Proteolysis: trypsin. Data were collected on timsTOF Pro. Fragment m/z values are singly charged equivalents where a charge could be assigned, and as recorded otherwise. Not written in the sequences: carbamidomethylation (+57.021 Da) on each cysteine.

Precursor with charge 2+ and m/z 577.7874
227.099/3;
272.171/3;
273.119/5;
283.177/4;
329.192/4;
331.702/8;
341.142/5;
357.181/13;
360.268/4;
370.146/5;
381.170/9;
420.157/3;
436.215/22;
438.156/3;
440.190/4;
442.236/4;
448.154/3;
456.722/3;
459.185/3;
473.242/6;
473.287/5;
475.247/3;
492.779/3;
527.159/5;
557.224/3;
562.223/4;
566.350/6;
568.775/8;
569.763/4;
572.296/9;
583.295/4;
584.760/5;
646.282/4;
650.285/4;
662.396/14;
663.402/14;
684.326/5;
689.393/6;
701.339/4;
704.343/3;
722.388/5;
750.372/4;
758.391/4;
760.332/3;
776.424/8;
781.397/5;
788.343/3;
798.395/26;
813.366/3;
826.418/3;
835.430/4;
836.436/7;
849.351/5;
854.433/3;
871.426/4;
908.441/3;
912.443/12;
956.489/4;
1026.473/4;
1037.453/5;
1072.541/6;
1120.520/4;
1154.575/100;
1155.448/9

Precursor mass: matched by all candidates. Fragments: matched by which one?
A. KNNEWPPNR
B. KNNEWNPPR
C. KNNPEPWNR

Answer C: KNNPEPWNR. Ion matches (b and y): 5 for A, 6 for B and 9 for C.

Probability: 0.99
Marked peaks: y3 475.25 | y4 572.30 | y5 701.34 | y6 798.40 | y7 912.44 | y7(2+) 456.72 | y8 1026.47 | b3 357.18 | b5 583.30 | a3 329.19 | prec-H2O(2+) 568.78 | prec 1154.58